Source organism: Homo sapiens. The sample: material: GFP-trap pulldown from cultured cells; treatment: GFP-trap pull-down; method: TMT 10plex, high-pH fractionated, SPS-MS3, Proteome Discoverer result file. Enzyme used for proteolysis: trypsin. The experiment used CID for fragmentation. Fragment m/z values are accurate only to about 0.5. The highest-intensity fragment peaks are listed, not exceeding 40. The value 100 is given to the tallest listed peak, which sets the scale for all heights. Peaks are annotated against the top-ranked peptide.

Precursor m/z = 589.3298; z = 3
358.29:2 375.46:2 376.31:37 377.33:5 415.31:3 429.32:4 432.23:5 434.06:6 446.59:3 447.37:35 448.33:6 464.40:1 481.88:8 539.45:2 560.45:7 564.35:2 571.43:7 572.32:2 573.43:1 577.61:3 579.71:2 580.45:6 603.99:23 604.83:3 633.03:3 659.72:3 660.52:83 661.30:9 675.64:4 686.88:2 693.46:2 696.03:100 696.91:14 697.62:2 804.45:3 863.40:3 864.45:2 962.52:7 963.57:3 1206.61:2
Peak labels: y1-H2O (358.29); y1 (376.31); y1 isotope (377.33); y2-H2O (429.32); b6++ (432.23); y2 (447.37); y2 isotope (448.33); b7++ (481.88); b8++ (539.45); y3 (560.45); b9++ (603.99); b10++ (660.52); b11-H2O++ (686.88); b4 (693.46); b11++ (696.03); y5 (804.45); b6 (863.40); b6 isotope (864.45); b7 (962.52); b7 isotope (963.57); b9 (1206.61)
Sequence: [TMT6plex]-N[Deamidated]GYQGLVDELAK[TMT6plex]
Reliability: 80%
Runners-up: [TMT6plex]-NGYQ[Deamidated]GLVDELAK[TMT6plex], probability 15%
Too few site-determining ions to place the modification firmly.
Taxon: Homo sapiens; Neutral mass: 1764.968 Da